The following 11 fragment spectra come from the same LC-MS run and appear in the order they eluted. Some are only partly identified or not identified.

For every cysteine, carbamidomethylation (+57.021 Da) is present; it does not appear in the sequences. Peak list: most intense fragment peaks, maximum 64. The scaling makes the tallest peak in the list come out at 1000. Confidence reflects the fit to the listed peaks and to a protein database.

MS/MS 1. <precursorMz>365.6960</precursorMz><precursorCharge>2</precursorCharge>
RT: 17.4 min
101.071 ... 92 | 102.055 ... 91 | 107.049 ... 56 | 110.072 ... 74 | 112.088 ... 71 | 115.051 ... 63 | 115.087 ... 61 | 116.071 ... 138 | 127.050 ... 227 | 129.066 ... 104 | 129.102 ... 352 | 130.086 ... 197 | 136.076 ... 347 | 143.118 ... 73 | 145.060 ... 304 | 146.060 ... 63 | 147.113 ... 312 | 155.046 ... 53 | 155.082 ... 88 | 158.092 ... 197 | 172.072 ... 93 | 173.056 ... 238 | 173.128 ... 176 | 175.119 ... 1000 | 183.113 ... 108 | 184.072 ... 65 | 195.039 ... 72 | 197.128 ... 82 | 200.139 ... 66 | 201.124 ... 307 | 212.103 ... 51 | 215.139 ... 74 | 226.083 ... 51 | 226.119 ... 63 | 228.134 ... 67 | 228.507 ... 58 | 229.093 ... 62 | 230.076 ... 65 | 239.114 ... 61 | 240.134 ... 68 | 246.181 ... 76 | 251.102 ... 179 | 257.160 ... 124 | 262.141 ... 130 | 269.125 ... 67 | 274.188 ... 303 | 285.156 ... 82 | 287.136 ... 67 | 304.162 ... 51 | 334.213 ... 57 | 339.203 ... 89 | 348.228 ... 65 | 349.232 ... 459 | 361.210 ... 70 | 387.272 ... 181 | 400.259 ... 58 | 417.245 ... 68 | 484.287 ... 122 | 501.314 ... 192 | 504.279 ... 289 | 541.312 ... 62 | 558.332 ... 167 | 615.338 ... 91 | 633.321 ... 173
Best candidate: NGGDIVR
Assignment confidence: tentative, 45%
Lower-ranked matches: none in contention
Peak annotations:
101.071 ... 92 none | 102.055 ... 91 none | 107.049 ... 56 none | 110.072 ... 74 none | 112.088 ... 71 imm. R-NH3 | 115.051 ... 63 none | 115.087 ... 61 none | 116.071 ... 138 none | 127.050 ... 227 none | 129.066 ... 104 none | 129.102 ... 352 none | 130.086 ... 197 none | 136.076 ... 347 none | 143.118 ... 73 none | 145.060 ... 304 none | 146.060 ... 63 none | 147.113 ... 312 none | 155.046 ... 53 b2-NH3 | 155.082 ... 88 none | 158.092 ... 197 y1-NH3 | 172.072 ... 93 b2 | 173.056 ... 238 none | 173.128 ... 176 none | 175.119 ... 1000 y1 | 183.113 ... 108 none | 184.072 ... 65 none | 195.039 ... 72 none | 197.128 ... 82 none | 200.139 ... 66 none | 201.124 ... 307 none | 212.103 ... 51 none | 215.139 ... 74 none | 226.083 ... 51 none | 226.119 ... 63 none | 228.134 ... 67 none | 228.507 ... 58 none | 229.093 ... 62 b3 | 230.076 ... 65 int GGD | 239.114 ... 61 none | 240.134 ... 68 none | 246.181 ... 76 none | 251.102 ... 179 none | 257.160 ... 124 y2-NH3 | 262.141 ... 130 none | 269.125 ... 67 none | 274.188 ... 303 y2 | 285.156 ... 82 none | 287.136 ... 67 none | 304.162 ... 51 none | 334.213 ... 57 none | 339.203 ... 89 none | 348.228 ... 65 none | 349.232 ... 459 none | 361.210 ... 70 none | 387.272 ... 181 y3 | 400.259 ... 58 none | 417.245 ... 68 none | 484.287 ... 122 y4-H2O | 501.314 ... 192 none | 504.279 ... 289 none | 541.312 ... 62 y5-H2O | 558.332 ... 167 none | 615.338 ... 91 none | 633.321 ... 173 none

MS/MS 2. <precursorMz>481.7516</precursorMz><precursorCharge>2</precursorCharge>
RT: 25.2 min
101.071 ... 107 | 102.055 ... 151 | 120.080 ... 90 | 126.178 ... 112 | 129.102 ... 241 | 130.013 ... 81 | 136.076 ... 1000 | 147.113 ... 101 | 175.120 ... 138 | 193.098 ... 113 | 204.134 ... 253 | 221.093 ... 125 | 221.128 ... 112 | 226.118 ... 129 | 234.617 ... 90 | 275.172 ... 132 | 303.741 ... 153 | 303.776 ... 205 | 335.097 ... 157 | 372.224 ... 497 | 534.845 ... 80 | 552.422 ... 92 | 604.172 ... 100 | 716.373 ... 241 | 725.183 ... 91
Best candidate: YGEAGLPAGK
Assignment confidence: fairly confident, 90%
Lower-ranked matches: none in contention
Molecular formula: C43H67N11O14; Monoisotopic mass: 961.4869 Da; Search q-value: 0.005; Residues the ladder does not order: Y1-G2, E3-L6
Peak annotations:
101.071 ... 107 none | 102.055 ... 151 imm. E | 120.080 ... 90 none | 126.178 ... 112 none | 129.102 ... 241 y1-H2O | 130.013 ... 81 none | 136.076 ... 1000 imm. Y | 147.113 ... 101 y1 | 175.120 ... 138 none | 193.098 ... 113 a2 | 204.134 ... 253 y2 | 221.093 ... 125 b2 | 221.128 ... 112 none | 226.118 ... 129 int PAG | 234.617 ... 90 none | 275.172 ... 132 y3 | 303.741 ... 153 none | 303.776 ... 205 none | 335.097 ... 157 none | 372.224 ... 497 y4 | 534.845 ... 80 none | 552.422 ... 92 none | 604.172 ... 100 none | 716.373 ... 241 none | 725.183 ... 91 none

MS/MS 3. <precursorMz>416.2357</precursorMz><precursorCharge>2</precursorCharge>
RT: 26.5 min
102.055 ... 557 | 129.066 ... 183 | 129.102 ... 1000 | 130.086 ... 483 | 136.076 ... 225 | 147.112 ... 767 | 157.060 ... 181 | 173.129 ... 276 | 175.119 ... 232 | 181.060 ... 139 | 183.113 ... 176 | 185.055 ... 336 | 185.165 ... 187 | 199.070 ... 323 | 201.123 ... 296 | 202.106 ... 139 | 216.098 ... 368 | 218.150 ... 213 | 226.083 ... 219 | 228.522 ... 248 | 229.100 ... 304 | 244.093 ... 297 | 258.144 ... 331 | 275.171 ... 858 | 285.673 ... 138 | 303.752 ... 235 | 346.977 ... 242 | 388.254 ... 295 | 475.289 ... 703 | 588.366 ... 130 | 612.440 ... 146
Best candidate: NEISIGAK
Assignment confidence: fairly confident, 85%
Lower-ranked matches: TNIDLQK, doubtful, 5%
Different peptides fit this precursor.
Molecular formula: C35H62N10O13; Monoisotopic mass: 830.4498 Da; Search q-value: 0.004; From protein: GCS light chain (Gclm, Q9VCW6); Protein's organism: Drosophila melanogaster; Residues the ladder does not order: N1-E2
Peak annotations (first sequence):
102.055 ... 557 imm. E | 129.066 ... 183 int GA | 129.102 ... 1000 y1-H2O | 130.086 ... 483 y1-NH3 | 136.076 ... 225 none | 147.112 ... 767 y1 | 157.060 ... 181 none | 173.129 ... 276 none | 175.119 ... 232 none | 181.060 ... 139 none | 183.113 ... 176 none | 185.055 ... 336 none | 185.165 ... 187 none | 199.070 ... 323 none | 201.123 ... 296 y2-NH3 | 202.106 ... 139 none | 216.098 ... 368 a2 | 218.150 ... 213 y2 | 226.083 ... 219 b2-H2O | 228.522 ... 248 none | 229.100 ... 304 none | 244.093 ... 297 b2 | 258.144 ... 331 y3-NH3 | 275.171 ... 858 y3 | 285.673 ... 138 none | 303.752 ... 235 none | 346.977 ... 242 none | 388.254 ... 295 y4 | 475.289 ... 703 y5 | 588.366 ... 130 y6 | 612.440 ... 146 none

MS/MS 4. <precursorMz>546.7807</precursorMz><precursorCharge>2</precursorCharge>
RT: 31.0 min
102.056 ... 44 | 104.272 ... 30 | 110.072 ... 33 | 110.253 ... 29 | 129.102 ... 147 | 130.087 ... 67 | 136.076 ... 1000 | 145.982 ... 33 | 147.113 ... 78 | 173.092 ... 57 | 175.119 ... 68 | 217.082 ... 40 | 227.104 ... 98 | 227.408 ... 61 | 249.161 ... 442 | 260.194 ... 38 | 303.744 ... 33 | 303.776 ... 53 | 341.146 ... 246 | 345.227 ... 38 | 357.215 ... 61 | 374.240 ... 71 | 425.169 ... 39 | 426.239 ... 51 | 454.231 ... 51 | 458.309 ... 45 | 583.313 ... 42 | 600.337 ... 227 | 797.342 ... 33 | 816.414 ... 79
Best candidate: YISEPENLK
Assignment confidence: fairly confident, 85%
Lower-ranked matches: none in contention
Molecular formula: C49H77N11O17; Monoisotopic mass: 1091.5499 Da; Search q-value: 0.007; From protein: Protein Mo25 (Mo25, P91891); Protein's organism: Drosophila melanogaster; Residues the ladder does not order: Y1-I2, S3-E4, P5-E6
Peak annotations:
102.056 ... 44 imm. E | 104.272 ... 30 none | 110.072 ... 33 none | 110.253 ... 29 none | 129.102 ... 147 y1-H2O | 130.087 ... 67 y1-NH3 | 136.076 ... 1000 imm. Y | 145.982 ... 33 none | 147.113 ... 78 y1 | 173.092 ... 57 none | 175.119 ... 68 none | 217.082 ... 40 int SE | 227.104 ... 98 int EP | 227.408 ... 61 none | 249.161 ... 442 a2 | 260.194 ... 38 y2 | 303.744 ... 33 none | 303.776 ... 53 none | 341.146 ... 246 int PEN | 345.227 ... 38 none | 357.215 ... 61 y3-NH3 | 374.240 ... 71 y3 | 425.169 ... 39 none | 426.239 ... 51 none | 454.231 ... 51 int PENL | 458.309 ... 45 none | 583.313 ... 42 y5-NH3 | 600.337 ... 227 y5 | 797.342 ... 33 none | 816.414 ... 79 y7

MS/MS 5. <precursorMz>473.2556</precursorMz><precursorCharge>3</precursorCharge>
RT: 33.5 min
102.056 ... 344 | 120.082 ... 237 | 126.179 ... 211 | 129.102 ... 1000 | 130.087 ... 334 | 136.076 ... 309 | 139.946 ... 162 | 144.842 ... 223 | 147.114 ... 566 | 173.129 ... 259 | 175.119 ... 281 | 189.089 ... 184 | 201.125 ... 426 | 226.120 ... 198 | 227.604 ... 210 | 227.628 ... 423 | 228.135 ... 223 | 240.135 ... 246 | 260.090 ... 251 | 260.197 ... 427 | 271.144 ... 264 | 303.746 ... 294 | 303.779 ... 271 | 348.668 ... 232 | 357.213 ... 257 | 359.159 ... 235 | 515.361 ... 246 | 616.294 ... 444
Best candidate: KEVSGDASEAALLK
Assignment confidence: fairly confident, 90%
Lower-ranked matches: none in contention
Molecular formula: C60H104N16O23; Monoisotopic mass: 1416.7460 Da; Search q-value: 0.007; Residues the ladder does not order: K1-V3, S4-D6, A7-E9, A10-L12
Peak annotations:
102.056 ... 344 imm. E | 120.082 ... 237 none | 126.179 ... 211 none | 129.102 ... 1000 y1-H2O | 130.087 ... 334 y1-NH3 | 136.076 ... 309 none | 139.946 ... 162 none | 144.842 ... 223 none | 147.114 ... 566 y1 | 173.129 ... 259 none | 175.119 ... 281 none | 189.089 ... 184 none | 201.125 ... 426 none | 226.120 ... 198 none | 227.604 ... 210 none | 227.628 ... 423 none | 228.135 ... 223 none | 240.135 ... 246 b2-H2O | 260.090 ... 251 int SGD | 260.197 ... 427 y2 | 271.144 ... 264 none | 303.746 ... 294 none | 303.779 ... 271 none | 348.668 ... 232 none | 357.213 ... 257 b3 | 359.159 ... 235 int VSGD | 515.361 ... 246 y5 | 616.294 ... 444 b6

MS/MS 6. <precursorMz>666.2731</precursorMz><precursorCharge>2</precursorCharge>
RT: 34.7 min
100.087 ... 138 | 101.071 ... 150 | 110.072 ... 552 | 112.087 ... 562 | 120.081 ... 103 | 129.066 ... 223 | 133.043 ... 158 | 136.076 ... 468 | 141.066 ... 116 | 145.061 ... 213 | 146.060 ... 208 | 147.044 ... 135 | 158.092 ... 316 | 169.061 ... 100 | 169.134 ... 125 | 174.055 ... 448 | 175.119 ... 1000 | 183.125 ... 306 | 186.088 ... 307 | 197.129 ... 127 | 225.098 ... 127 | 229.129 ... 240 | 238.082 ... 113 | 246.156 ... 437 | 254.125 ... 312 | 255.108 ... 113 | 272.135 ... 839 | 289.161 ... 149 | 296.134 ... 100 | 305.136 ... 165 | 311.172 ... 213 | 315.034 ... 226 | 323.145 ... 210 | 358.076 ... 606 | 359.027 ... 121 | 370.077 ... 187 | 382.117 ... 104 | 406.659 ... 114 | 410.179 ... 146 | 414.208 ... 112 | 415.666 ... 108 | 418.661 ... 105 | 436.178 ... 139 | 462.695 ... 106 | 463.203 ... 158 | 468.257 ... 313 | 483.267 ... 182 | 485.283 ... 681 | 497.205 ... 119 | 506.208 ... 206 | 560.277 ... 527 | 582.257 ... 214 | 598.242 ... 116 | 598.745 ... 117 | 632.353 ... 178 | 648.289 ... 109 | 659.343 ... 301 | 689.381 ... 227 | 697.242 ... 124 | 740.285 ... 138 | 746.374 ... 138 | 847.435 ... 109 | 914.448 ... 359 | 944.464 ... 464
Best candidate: no confident match

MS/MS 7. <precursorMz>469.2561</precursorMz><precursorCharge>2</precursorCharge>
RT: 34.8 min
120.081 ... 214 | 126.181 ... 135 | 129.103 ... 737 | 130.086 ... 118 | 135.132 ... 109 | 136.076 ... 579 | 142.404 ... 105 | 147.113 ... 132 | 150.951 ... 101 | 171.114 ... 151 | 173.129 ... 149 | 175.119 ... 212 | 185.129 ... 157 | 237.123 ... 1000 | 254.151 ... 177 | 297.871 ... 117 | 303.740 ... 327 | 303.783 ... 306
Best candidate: no peptide assigned

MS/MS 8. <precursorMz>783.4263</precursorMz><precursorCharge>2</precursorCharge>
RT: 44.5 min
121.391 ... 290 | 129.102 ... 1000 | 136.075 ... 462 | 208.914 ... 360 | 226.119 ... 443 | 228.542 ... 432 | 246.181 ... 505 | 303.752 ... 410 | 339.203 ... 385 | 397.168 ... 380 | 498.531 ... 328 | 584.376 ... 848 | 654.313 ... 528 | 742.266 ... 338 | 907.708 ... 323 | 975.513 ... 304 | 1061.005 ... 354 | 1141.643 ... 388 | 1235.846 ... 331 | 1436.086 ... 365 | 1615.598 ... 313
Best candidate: none found

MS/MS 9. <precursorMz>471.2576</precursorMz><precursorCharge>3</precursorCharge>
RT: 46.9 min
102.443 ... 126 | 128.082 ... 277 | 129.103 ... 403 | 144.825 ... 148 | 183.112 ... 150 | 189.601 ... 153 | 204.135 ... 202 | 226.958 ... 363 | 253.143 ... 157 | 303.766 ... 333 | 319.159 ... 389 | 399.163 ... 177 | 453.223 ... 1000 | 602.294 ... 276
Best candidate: KPAIVSVDPWDGK
Assignment confidence: fairly confident, 90%
Lower-ranked matches: none in contention
Molecular formula: C65H102N16O19; Monoisotopic mass: 1410.7507 Da; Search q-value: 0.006; From protein: Protein disulfide-isomerase A6 homolog (CaBP1, Q9V438); Protein's organism: Drosophila melanogaster; Residues the ladder does not order: K1-D8, P9-W10, G12-K13
Peak annotations:
102.443 ... 126 none | 128.082 ... 277 none | 129.103 ... 403 y1-H2O | 144.825 ... 148 none | 183.112 ... 150 none | 189.601 ... 153 none | 204.135 ... 202 y2 | 226.958 ... 363 none | 253.143 ... 157 none | 303.766 ... 333 none | 319.159 ... 389 y3 | 399.163 ... 177 int DPW | 453.223 ... 1000 none | 602.294 ... 276 y5

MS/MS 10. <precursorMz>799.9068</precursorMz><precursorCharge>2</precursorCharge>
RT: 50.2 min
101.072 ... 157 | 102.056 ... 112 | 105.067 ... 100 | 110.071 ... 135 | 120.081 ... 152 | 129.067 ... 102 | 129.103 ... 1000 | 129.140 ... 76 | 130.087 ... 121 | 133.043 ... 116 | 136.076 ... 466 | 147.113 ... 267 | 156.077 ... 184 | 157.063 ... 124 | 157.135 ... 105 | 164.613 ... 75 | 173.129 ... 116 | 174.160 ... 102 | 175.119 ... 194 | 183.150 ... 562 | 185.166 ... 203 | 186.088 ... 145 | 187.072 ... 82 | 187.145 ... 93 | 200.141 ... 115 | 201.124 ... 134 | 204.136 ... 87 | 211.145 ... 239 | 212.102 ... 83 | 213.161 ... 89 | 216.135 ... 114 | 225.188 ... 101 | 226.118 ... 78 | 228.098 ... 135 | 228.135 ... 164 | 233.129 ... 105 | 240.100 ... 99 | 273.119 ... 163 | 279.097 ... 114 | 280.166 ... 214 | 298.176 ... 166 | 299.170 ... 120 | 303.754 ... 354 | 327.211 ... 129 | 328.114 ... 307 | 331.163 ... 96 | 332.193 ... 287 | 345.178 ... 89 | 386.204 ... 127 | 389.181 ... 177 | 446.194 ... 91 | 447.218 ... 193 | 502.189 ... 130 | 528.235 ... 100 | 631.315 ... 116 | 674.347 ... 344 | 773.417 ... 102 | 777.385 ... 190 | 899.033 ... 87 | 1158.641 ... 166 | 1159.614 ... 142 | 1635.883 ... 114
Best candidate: DDPLSANLVNIDGQK
Assignment confidence: fairly confident, 90%
Lower-ranked matches: none in contention
Molecular formula: C67H111N19O26; Monoisotopic mass: 1597.7948 Da; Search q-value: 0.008; From protein: Probable cytochrome P450 6a20 (Cyp6a20, Q9V773); Protein's organism: Drosophila melanogaster; Residues the ladder does not order: D1-P3, L4-S5, A6-L8, N10-I11, G13-Q14
Peak annotations:
101.072 ... 157 imm. Q | 102.056 ... 112 none | 105.067 ... 100 none | 110.071 ... 135 none | 120.081 ... 152 none | 129.067 ... 102 none | 129.103 ... 1000 y1-H2O | 129.140 ... 76 none | 130.087 ... 121 y1-NH3 | 133.043 ... 116 none | 136.076 ... 466 none | 147.113 ... 267 y1 | 156.077 ... 184 none | 157.063 ... 124 none | 157.135 ... 105 none | 164.613 ... 75 none | 173.129 ... 116 none | 174.160 ... 102 none | 175.119 ... 194 none | 183.150 ... 562 none | 185.166 ... 203 none | 186.088 ... 145 none | 187.072 ... 82 none | 187.145 ... 93 none | 200.141 ... 115 none | 201.124 ... 134 none | 204.136 ... 87 none | 211.145 ... 239 none | 212.102 ... 83 none | 213.161 ... 89 none | 216.135 ... 114 none | 225.188 ... 101 none | 226.118 ... 78 none | 228.098 ... 135 none | 228.135 ... 164 none | 233.129 ... 105 none | 240.100 ... 99 none | 273.119 ... 163 none | 279.097 ... 114 none | 280.166 ... 214 none | 298.176 ... 166 none | 299.170 ... 120 none | 303.754 ... 354 none | 327.211 ... 129 none | 328.114 ... 307 b3 | 331.163 ... 96 none | 332.193 ... 287 y3 | 345.178 ... 89 none | 386.204 ... 127 none | 389.181 ... 177 none | 446.194 ... 91 none | 447.218 ... 193 y4 | 502.189 ... 130 none | 528.235 ... 100 b5 | 631.315 ... 116 none | 674.347 ... 344 y6 | 773.417 ... 102 y7 | 777.385 ... 190 none | 899.033 ... 87 none | 1158.641 ... 166 none | 1159.614 ... 142 none | 1635.883 ... 114 none

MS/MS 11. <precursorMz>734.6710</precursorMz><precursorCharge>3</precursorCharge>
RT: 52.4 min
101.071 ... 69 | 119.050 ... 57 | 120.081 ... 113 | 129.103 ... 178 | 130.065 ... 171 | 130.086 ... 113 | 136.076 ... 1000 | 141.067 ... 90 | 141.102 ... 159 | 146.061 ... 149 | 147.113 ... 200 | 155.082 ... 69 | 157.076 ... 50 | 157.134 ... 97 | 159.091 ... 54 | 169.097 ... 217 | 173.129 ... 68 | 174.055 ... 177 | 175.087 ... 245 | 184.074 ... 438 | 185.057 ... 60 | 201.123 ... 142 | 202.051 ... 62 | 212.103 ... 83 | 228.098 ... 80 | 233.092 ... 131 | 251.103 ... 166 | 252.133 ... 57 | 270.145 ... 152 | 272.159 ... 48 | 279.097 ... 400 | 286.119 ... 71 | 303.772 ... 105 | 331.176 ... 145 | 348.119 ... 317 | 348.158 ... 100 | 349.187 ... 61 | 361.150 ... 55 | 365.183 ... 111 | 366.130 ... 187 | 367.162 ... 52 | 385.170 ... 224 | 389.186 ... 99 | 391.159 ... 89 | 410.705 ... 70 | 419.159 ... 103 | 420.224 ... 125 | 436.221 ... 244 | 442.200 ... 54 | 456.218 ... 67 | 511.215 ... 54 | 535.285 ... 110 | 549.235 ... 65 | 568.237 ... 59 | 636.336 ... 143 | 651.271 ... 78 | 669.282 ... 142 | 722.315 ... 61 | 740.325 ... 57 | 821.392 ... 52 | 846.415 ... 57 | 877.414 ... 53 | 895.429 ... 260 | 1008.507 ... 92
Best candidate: no confident match

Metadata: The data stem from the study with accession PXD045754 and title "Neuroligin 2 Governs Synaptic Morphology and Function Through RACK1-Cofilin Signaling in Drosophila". Species of origin: Drosophila melanogaster. Pull-down of protein complexes from Drosophila adult head lysates with GFP-Trap agarose or GST antibody plus Protein A/G agarose; trypsin digestion; LC-MS/MS on Q Exactive; searched against UniProt Drosophila proteins. Sample details: extract: affinity pull-down. Protease used: trypsin. Spectra from Q Exactive, fragmentation method HCD.